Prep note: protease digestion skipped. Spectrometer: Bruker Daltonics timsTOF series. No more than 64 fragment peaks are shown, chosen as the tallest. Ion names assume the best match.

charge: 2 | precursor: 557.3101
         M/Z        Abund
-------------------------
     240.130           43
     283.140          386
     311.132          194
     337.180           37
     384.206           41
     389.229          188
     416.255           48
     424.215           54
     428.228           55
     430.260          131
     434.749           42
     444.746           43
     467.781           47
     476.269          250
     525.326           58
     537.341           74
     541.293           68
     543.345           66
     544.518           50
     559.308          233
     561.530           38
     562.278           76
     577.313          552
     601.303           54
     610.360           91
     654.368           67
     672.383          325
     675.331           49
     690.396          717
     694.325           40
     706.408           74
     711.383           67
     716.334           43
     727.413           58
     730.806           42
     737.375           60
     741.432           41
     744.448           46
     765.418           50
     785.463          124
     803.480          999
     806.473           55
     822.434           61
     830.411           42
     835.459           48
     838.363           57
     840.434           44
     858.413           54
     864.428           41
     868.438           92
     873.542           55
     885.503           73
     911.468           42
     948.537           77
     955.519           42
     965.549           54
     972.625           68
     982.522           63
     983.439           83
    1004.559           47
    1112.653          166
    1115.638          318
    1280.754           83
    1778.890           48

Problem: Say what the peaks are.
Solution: 283.140 (a2); 311.132 (b2); 337.180 (y6-NH3^2); 389.229 (y3); 424.215 (b3); 430.260 (internal LTSK); 476.269 (y4); 559.308 (y5-H2O); 577.313 (y5); 672.383 (y6-H2O); 690.396 (y6); 785.463 (y7-H2O); 803.480 (y7); 835.459 (b7-H2O); 948.537 (y8-H2O); 982.522 (b8)

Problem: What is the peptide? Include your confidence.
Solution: {"FYILTSKEL": "99%"}

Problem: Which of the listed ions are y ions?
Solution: y3, y4, y5, y6 and y7.

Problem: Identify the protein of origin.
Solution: Serine/threonine-protein kinase 17B (STK17B, O94768), residues 31 to 39.

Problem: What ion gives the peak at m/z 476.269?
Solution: m/z 476.269 is due to y4, that is, the last 4 residues (SKEL), charge 1+.